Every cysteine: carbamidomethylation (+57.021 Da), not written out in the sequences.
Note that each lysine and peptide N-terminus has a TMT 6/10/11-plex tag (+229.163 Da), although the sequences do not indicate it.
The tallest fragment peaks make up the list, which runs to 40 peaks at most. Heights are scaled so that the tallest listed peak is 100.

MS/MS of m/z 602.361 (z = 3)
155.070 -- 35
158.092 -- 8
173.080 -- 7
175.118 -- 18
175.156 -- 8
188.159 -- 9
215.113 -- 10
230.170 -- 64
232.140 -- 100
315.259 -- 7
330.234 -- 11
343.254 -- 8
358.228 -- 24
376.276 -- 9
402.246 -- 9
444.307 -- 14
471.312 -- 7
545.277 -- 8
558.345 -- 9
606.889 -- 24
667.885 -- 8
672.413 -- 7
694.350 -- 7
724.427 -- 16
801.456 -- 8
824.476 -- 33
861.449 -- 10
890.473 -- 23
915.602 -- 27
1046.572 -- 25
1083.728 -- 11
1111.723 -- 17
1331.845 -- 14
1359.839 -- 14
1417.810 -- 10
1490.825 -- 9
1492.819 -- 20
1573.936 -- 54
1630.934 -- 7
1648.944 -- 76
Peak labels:
- 175.118: y1
- 232.140: y2
- 694.350: y6
- 890.473: y8
- 667.885: y10++
- 724.427: y11++
- 358.228: b1
- 471.312: b2
- 558.345: b3
- 915.602: b4
- 1111.723: b6
- 606.889: b7++
- 1359.839: b8
- 1573.936: b10
- 158.092: y1-NH3
- 215.113: y2-NH3
- 330.234: a1
- 1083.728: a6
- 1331.845: a8
- 230.170: tag ion
Top hit: QLSKPVTFVDGR (99%)
Modifications: only the fixed ones | Formula: C76[13C]8H139N19[15N]2O22 | Intensity explained: 59% | Residues the ladder does not order: P5-V6, V9-D10

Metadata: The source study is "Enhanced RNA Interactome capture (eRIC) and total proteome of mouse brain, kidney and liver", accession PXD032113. Sample origin: Mus musculus. Conditions of this sample: strain: C57BL/6J; genotype: wild type. Digestion of the proteins employed trypsin. Spectra from Orbitrap Fusion Lumos.